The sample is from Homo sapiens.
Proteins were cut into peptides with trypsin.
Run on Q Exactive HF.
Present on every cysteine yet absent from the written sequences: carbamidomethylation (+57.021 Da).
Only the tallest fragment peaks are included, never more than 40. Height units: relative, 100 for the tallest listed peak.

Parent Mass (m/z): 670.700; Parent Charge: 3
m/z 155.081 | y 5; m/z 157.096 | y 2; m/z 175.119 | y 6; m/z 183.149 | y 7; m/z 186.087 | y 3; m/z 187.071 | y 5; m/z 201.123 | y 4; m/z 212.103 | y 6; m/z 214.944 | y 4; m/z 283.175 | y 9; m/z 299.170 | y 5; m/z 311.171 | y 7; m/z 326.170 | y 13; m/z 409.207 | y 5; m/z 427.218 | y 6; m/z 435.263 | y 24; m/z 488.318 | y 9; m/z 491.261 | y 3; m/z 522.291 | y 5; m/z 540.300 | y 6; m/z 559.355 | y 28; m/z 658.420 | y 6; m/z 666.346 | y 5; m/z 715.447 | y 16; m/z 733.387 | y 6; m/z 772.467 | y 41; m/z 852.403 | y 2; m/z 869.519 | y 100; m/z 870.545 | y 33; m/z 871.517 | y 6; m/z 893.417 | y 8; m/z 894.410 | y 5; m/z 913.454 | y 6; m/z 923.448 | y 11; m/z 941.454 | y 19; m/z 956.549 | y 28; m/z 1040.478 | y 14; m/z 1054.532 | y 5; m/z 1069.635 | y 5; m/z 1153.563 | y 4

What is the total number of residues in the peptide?
The peptide is 21 residues long.

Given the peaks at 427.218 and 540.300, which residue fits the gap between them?
The spacing comes out at 113.082. That corresponds to leucine or isoleucine (L/I), residue mass 113.084.

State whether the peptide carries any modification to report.
No, none.

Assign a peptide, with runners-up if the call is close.
PLDTLGSEGALSPGGVASLLR - secure

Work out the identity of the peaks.
175.119	y1+
488.318	y4+
559.355	y5+
658.420	y6+
715.447	y7+
772.467	y8+
869.519	y9+
435.263	y9++
956.549	y10+
1069.635	y11+
326.170	b3+
427.218	b4+
540.300	b5+
941.454	b10+
1054.532	b11+
409.207	b4-H2O+
522.291	b5-H2O+
666.346	b7-H2O+
852.403	b9-H2O+
923.448	b10-H2O+
183.149	a2+
913.454	a10+
155.081	internal PG
157.096	internal GV
187.071	internal EG
201.123	internal LS
212.103	internal PGG
311.171	internal PGGV

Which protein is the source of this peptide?
Complement C4-A (C4A, P0C0L4), residues 985 to 1005 (other genes whose proteins hold it: 1).

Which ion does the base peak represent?
Peak m/z 869.519 -> y9+: the last 9 residues (PGGVASLLR), charge 1+.